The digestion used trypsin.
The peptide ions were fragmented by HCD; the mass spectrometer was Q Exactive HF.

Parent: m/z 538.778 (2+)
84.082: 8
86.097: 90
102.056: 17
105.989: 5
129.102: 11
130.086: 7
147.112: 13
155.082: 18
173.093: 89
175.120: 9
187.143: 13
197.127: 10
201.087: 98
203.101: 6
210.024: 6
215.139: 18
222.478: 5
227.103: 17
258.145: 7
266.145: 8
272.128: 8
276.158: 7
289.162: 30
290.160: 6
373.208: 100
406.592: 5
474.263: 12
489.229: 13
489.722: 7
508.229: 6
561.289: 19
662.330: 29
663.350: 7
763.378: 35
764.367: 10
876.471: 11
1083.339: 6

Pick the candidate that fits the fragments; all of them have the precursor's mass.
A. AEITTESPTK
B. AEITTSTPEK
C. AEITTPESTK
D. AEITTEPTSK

B, sequence AEITTSTPEK.

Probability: 99%
Explained peaks: 147.112: y(1), 276.158: y(2), 373.208: y(3), 474.263: y(4), 561.289: y(5), 662.330: y(6), 763.378: y(7), 876.471: y(8), 201.087: b(2), 129.102: y(1)-H2O, 130.086: y(1)-NH3, 258.145: y(2)-H2O, 173.093: a(2), 187.143: internal IT-CO, 197.127: internal IT-H2O, 203.101: internal TT, 215.139: internal IT, 227.103: internal PE, 84.082: immonium K-NH3, 86.097: immonium L/I, 102.056: immonium E